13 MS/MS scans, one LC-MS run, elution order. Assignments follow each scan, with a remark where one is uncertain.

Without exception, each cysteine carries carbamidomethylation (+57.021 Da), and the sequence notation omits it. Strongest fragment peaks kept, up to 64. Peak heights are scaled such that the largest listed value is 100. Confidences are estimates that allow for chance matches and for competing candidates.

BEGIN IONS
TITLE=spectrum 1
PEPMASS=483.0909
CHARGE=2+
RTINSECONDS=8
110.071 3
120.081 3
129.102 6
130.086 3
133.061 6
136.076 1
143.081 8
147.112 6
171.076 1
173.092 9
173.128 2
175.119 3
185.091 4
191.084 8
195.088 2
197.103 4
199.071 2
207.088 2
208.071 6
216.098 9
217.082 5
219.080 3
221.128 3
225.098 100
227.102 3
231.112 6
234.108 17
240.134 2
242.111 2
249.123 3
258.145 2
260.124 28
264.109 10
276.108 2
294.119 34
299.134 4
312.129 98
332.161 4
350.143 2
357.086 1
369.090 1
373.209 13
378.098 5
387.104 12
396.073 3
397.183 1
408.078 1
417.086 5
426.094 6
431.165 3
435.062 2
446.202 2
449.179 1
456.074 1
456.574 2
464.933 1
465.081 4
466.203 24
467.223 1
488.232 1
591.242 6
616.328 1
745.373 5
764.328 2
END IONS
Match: not identified
Observed mass: 964.167 Da
Seems to contain ions of: SMEKDPEK, charge 2, m/z 482.23; its peaks: y1 147.11, b2 219.08, y3 373.21, y4 488.23, b5 591.24, y5 616.33, y6 745.37

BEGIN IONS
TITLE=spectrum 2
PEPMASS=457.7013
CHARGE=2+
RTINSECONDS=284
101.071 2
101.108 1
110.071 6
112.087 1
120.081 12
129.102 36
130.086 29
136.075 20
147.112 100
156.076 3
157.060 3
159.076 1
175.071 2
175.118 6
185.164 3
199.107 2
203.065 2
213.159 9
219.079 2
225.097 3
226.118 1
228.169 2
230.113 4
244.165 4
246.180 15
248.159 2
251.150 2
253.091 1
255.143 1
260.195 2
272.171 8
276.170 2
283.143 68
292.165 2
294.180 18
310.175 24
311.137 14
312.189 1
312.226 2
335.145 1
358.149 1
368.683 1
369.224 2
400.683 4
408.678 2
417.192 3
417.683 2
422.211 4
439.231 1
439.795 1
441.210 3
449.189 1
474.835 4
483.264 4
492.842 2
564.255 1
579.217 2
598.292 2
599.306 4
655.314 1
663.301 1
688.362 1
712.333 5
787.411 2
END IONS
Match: SDGGDGGPPR
Conf.: 0.90
Modifications: none | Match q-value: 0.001 | Observed mass: 913.388 Da
Fragment annotation:
- 272.17: y2
- 175.12: y1
- 712.33: y8
- 483.26: y5
- 203.07: b2
- 175.07: a2
- 598.29: y6
- 369.22: y3
- 112.09: R-17 immonium
- 449.19: precursor-17^2
- 255.14: y2-17
- 655.31: y7

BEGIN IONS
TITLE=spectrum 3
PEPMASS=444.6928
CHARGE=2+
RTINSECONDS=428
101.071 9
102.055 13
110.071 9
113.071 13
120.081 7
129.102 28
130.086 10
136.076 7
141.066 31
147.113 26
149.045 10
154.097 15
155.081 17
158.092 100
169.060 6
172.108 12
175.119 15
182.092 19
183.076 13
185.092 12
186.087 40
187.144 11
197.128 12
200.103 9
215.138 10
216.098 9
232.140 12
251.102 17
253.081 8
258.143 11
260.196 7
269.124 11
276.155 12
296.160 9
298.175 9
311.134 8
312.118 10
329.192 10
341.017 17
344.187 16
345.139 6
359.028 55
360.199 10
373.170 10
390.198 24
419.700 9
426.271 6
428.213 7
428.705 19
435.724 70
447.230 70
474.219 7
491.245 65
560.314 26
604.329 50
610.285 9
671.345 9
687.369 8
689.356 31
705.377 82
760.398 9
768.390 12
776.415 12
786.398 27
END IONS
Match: unknown
Observed mass: 887.371 Da

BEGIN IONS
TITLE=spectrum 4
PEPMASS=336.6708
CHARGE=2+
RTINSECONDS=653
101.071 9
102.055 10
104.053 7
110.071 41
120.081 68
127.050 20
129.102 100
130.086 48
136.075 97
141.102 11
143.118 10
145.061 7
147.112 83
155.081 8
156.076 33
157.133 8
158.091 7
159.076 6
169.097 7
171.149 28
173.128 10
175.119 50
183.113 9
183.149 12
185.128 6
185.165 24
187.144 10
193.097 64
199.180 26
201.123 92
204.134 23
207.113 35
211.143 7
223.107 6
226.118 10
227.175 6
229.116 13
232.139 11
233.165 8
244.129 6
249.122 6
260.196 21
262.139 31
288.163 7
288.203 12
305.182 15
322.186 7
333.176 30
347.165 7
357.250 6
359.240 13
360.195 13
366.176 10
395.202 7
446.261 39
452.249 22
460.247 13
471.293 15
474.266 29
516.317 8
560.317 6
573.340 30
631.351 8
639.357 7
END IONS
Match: unknown
Observed mass: 671.327 Da

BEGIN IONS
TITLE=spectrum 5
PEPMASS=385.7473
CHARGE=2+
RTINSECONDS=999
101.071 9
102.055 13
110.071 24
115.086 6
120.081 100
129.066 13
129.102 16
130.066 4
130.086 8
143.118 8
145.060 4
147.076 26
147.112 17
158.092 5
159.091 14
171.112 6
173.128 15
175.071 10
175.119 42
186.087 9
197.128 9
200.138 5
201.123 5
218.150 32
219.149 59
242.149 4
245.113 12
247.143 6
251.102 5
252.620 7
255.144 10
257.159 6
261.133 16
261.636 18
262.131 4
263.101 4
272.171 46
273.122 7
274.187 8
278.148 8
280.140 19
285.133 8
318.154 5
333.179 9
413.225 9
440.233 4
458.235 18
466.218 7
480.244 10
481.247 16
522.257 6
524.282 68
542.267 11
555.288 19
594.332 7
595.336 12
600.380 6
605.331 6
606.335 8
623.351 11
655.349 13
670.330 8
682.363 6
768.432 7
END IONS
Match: unassigned
Observed mass: 769.480 Da

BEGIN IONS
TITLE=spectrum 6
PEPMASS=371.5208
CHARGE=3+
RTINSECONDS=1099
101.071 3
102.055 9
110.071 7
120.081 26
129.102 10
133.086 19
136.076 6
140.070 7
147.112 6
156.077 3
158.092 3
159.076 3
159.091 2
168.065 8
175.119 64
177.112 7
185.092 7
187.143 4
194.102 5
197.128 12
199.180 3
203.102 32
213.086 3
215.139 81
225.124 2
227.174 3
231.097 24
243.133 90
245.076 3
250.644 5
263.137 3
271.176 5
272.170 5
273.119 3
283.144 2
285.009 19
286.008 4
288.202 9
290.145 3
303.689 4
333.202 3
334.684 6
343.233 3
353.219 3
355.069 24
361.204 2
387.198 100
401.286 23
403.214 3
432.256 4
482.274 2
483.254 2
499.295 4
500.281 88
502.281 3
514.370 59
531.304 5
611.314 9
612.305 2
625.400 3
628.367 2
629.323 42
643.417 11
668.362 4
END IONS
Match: TDEVHAVWR
Conf.: 0.70
Observed mass: 1111.541 Da
Fragment annotation:
- 175.12: y1
- 102.06: E immonium
- 110.07: H immonium
- 334.68: y5^2
- 531.30: y4
- 668.36: y5
- 158.09: y1-17
- 159.09: W immonium

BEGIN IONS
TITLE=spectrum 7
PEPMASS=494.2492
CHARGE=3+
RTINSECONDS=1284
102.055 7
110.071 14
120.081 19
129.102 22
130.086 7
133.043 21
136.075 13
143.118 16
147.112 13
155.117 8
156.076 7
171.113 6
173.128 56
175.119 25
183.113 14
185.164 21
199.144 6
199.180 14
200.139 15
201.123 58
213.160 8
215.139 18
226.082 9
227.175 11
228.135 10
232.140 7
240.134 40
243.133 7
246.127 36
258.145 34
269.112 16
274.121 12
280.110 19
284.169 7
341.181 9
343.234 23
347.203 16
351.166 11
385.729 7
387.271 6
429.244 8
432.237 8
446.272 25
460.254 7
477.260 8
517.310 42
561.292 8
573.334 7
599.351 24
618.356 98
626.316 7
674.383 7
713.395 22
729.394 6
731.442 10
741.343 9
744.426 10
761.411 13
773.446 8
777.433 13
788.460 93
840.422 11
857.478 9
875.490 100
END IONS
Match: ENAVNLDNVEVHK
Conf.: 0.45
Observed mass: 1479.726 Da
Fragment annotation:
- 129.10: y1-18
- 110.07: H immonium
- 147.11: y1
- 840.42: y7
- 226.08: b2-18
- 477.26: y8^2
- 284.17: y2
- 130.09: y1-17
- 102.06: a1

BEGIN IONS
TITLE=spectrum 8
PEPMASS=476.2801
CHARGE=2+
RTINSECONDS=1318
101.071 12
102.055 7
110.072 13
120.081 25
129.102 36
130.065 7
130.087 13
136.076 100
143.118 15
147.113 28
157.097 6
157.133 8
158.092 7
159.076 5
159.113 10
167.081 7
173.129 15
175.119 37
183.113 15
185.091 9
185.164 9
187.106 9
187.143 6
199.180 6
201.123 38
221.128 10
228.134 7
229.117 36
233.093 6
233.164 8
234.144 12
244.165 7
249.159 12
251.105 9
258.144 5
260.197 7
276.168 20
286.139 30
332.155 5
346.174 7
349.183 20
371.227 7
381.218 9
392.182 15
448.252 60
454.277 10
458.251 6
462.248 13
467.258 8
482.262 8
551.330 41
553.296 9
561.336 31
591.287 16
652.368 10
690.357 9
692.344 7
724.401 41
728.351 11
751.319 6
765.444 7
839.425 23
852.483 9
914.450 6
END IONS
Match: VSIVYGSVK
Conf.: 0.80
Observed mass: 950.546 Da
Fragment annotation:
- 136.08: Y immonium
- 129.10: y1-18
- 147.11: y1
- 130.09: y1-17
- 159.11: a2
- 652.37: y6
- 187.11: b2
- 553.30: y5
- 852.48: y8
- 765.44: y7

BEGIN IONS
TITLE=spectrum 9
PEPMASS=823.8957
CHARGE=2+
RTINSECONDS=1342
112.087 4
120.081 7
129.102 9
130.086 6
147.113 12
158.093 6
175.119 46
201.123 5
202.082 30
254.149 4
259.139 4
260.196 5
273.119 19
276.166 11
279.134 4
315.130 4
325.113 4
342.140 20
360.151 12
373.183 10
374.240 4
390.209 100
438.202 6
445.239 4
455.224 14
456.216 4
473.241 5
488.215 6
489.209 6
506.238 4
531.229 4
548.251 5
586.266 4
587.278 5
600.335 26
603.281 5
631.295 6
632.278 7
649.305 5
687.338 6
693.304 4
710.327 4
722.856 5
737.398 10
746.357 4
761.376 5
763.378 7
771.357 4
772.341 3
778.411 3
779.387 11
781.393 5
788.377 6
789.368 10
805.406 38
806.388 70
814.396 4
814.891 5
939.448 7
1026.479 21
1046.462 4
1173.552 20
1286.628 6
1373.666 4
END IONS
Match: no confident match
Observed mass: 1645.777 Da

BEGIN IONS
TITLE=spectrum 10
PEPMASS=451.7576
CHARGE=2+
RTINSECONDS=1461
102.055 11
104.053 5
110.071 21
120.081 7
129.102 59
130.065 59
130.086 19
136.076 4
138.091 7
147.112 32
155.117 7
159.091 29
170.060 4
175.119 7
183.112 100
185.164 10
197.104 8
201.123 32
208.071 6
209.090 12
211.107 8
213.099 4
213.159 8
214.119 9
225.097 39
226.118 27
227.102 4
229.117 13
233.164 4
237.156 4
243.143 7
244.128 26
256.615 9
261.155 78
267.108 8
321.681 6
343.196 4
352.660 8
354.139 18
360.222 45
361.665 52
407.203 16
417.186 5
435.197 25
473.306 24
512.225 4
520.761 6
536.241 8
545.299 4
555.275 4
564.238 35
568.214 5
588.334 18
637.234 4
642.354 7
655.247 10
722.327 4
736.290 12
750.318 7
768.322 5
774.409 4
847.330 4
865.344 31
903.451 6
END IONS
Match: KDVWINK
Conf.: 0.75
Observed mass: 901.501 Da
Fragment annotation:
- 261.16: y2
- 129.10: y1-18
- 147.11: y1
- 159.09: W immonium
- 226.12: b2-18
- 244.13: b2
- 130.09: y1-17
- 642.35: b5
- 243.14: y2-18
- 321.68: b5^2
- 227.10: b2-17
- 774.41: y6
- 343.20: b3

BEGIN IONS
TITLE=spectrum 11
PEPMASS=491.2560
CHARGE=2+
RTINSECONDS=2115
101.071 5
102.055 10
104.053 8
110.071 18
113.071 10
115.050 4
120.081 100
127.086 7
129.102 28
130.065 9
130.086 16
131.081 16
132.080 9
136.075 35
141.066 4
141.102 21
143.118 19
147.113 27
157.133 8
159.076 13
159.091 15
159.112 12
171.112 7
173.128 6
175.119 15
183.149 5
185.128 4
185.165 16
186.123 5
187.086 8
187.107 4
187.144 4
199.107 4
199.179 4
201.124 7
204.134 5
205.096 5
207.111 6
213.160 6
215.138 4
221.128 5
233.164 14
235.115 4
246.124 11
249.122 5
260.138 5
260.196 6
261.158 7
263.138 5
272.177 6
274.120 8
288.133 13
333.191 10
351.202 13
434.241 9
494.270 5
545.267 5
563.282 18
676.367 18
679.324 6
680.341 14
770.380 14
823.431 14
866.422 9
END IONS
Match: GTFLETWK
Conf.: 0.95
Modifications: none | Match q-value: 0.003 | Observed mass: 980.497 Da
Fragment annotation:
- 120.08: F immonium
- 129.10: y1-18
- 147.11: y1
- 563.28: y4
- 676.37: y5
- 131.08: a2
- 130.09: y1-17
- 159.09: W immonium
- 823.43: y6
- 288.13: b3-18
- 159.08: b2
- 102.06: E immonium
- 333.19: y2
- 434.24: y3
- 545.27: y4-18
- 141.07: b2-18

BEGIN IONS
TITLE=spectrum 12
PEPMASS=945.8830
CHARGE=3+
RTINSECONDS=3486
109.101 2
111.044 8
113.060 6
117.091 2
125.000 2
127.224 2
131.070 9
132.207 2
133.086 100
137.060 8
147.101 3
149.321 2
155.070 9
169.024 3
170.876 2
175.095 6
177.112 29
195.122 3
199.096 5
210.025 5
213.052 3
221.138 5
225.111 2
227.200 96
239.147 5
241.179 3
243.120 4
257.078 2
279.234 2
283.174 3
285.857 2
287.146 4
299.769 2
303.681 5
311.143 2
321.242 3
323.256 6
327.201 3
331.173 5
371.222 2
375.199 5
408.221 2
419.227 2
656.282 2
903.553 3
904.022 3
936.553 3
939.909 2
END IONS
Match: no peptide assigned
Observed mass: 2834.627 Da

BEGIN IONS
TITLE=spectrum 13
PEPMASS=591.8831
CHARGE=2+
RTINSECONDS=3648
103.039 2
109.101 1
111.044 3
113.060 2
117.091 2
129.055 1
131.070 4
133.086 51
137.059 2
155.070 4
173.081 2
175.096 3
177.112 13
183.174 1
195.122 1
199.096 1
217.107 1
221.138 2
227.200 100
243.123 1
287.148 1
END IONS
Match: unknown
Observed mass: 1181.752 Da

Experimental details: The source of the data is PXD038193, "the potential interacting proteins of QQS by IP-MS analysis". Biological source: Arabidopsis thaliana. Sample details: material: anthers; time: flower stage 12-15; genotype: QQS overexpression (35S:QQS-Flag); extract: anti-FLAG immunoprecipitation. Proteolytic enzyme: trypsin. Run on LTQ, fragmented with HCD.